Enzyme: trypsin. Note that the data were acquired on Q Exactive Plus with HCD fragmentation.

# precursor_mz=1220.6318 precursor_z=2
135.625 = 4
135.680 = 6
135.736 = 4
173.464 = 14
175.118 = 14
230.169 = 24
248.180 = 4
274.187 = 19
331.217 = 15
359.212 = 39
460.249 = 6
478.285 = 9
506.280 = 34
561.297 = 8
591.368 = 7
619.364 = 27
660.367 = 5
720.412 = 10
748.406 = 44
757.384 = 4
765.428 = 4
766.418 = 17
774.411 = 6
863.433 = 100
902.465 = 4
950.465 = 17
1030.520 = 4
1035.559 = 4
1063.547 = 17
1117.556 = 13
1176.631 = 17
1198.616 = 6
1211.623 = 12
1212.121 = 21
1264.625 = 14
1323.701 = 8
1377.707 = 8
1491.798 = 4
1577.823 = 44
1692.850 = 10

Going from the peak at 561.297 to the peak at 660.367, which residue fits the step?
With a residue mass of 99.068, valine (V) matches the gap of 99.070.

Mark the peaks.
175.118 y1, 274.187 y2, 460.249 y4, 561.297 y5, 660.367 y6, 774.411 y7, 902.465 y8, 1030.520 y9, 1117.556 y10, 1264.625 y11, 1377.707 y12, 1577.823 y14, 1692.850 y15, 359.212 b1, 506.280 b2, 619.364 b3, 748.406 b4, 863.433 b5, 950.465 b6, 1063.547 b7, 1176.631 b8, 1323.701 b9, 757.384 y7-NH3, 331.217 a1, 478.285 a2, 591.368 a3, 720.412 a4, 1035.559 a7, 1211.623 precursor-H2O++, 1212.121 precursor-NH3++, 230.169 cleaved tag

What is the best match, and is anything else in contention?
[TMT6plex]-EFLEN[Deamidated]SIIFSQQNVTGEVR (confident)

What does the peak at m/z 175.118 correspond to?
The peak at m/z 175.118 is y1: the last residue (R), charge 1+.

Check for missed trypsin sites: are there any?
There are none.